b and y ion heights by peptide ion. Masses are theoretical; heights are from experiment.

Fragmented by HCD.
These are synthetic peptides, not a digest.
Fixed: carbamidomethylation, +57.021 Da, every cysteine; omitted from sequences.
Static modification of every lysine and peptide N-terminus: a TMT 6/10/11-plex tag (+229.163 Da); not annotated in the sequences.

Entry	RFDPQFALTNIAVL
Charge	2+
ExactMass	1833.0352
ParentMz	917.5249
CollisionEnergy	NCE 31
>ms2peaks
1603.879 → 2 b12+
1532.842 → 2 b11+
1419.758 → 5 b10+
1305.715 → 3 b9+
1204.668 → 5 b8+
1186.683 → 2 y11+
1091.583 → 4 b7+
1020.546 → 3 b6+
873.478 → 2 b5+
851.978 → 22 b13++
802.443 → 96 b12++
766.925 → 67 b11++
745.419 → 1 b4+
710.383 → 100 b10++
653.361 → 21 b9++
648.367 → 53 b3+
602.837 → 15 b8++
546.295 → 10 b7++
386.271 → 2 b1+
231.170 → 6 y2+
$$$$

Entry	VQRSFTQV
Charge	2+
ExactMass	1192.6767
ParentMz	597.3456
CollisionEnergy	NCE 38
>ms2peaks
1076.605 → 7 b7+
948.546 → 7 b6+
865.453 → 24 y7+
737.394 → 5 y6+
700.430 → 3 b4+
613.398 → 5 b3+
538.806 → 100 b7++
474.777 → 20 b6++
457.297 → 12 b2+
424.253 → 7 b5++
350.719 → 13 b4++
347.193 → 5 y3+
329.239 → 22 b1+
246.145 → 10 y2+
118.086 → 7 y1+
$$$$

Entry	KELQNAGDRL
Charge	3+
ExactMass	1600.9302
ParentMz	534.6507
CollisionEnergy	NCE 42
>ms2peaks
1015.517 → 7 y9+
957.613 → 2 b4+
886.474 → 9 y8+
829.555 → 3 b3+
773.390 → 16 y7+
657.875 → 40 b8++
645.331 → 18 y6+
600.361 → 11 b7++
587.428 → 7 b1+
571.850 → 12 b6++
536.332 → 52 b5++
531.289 → 12 y5+
479.310 → 51 b4++
460.251 → 12 y4+
415.281 → 39 b3++
403.230 → 3 y3+
358.739 → 100 b2++
294.218 → 20 b1++
288.203 → 84 y2+
132.102 → 8 y1+
$$$$

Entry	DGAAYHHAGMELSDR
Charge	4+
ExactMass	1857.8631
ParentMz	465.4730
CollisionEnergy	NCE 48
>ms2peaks
878.404 → 1 y8+
844.415 → 22 b6+
707.356 → 67 b5+
619.305 → 4 y5+
555.270 → 2 b9++
544.293 → 100 b4+
526.759 → 2 b8++
491.241 → 5 b7++
490.262 → 17 y4+
473.256 → 77 b3+
422.711 → 3 b6++
402.219 → 39 b2+
377.178 → 39 y3+
345.197 → 30 b1+
290.146 → 9 y2+
175.119 → 81 y1+
$$$$

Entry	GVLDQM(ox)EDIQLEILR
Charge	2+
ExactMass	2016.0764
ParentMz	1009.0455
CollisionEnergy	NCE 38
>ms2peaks
1616.804 → 2 b12+
1403.720 → 1 y11+
1374.677 → 1 b10+
1246.619 → 2 b9+
1133.535 → 7 b8+
1128.626 → 9 y9+
1018.508 → 2 b7+
999.583 → 11 y8+
889.465 → 1 b6+
884.556 → 53 y7+
771.472 → 7 y6+
742.430 → 22 b5+
643.414 → 8 y5+
614.371 → 100 b4+
530.330 → 8 y4+
499.344 → 32 b3+
401.287 → 27 y3+
386.260 → 65 b2+
288.203 → 10 y2+
287.192 → 50 b1+
175.119 → 49 y1+
$$$$

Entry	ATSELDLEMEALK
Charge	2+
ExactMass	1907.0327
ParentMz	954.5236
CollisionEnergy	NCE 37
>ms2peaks
1607.840 → 8 y12+
1532.771 → 6 b12+
1506.792 → 6 y11+
1419.688 → 20 b11+
1348.650 → 24 b10+
1290.718 → 11 y9+
1219.608 → 14 b9+
1177.634 → 14 y8+
1088.567 → 45 b8+
1062.607 → 28 y7+
959.525 → 25 b7+
949.523 → 17 y6+
846.441 → 100 b6+
820.480 → 26 y5+
731.414 → 21 b5+
689.440 → 18 y4+
618.330 → 42 b4+
560.397 → 38 y3+
489.360 → 32 y2+
489.287 → 16 b3+
402.255 → 24 b2+
376.276 → 79 y1+
301.207 → 37 b1+
$$$$

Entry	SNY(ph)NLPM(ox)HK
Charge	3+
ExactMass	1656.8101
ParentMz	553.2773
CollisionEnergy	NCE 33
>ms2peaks
1145.490 → 2 b7+
901.402 → 63 b5+
788.318 → 61 b4+
757.423 → 19 y4+
674.275 → 8 b3+
660.370 → 9 y3+
641.778 → 2 b8++
513.335 → 54 y2+
435.757 → 6 y5++
431.245 → 10 b2+
379.215 → 100 y4++
376.276 → 41 y1+
330.689 → 9 y3++
317.202 → 3 b1+
257.171 → 38 y2++
$$$$

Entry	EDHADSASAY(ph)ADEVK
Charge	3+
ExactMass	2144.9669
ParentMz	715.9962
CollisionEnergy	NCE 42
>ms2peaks
1033.480 → 7 y6+
955.432 → 4 b7+
884.395 → 7 b6+
797.363 → 24 b5+
790.451 → 28 y5+
719.414 → 34 y4+
682.336 → 13 b4+
611.299 → 27 b3+
604.387 → 33 y3+
521.736 → 13 b8++
478.220 → 14 b7++
475.344 → 45 y2+
474.240 → 61 b2+
442.701 → 56 b6++
399.185 → 92 b5++
376.276 → 100 y1+
359.213 → 10 b1+
341.672 → 20 b4++
306.153 → 70 b3++
$$$$

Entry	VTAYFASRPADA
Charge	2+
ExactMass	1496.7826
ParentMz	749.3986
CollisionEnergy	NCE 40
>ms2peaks
997.474 → 13 y9+
969.524 → 16 b7+
882.492 → 34 b6+
834.410 → 16 y8+
811.455 → 61 b5+
704.875 → 28 b11++
687.342 → 13 y7+
664.387 → 100 b4+
616.305 → 14 y6+
611.843 → 3 b9++
563.316 → 23 b8++
529.273 → 9 y5+
501.323 → 96 b3+
373.172 → 74 y4+
329.239 → 9 b1+
276.119 → 9 y3+
205.082 → 12 y2+
$$$$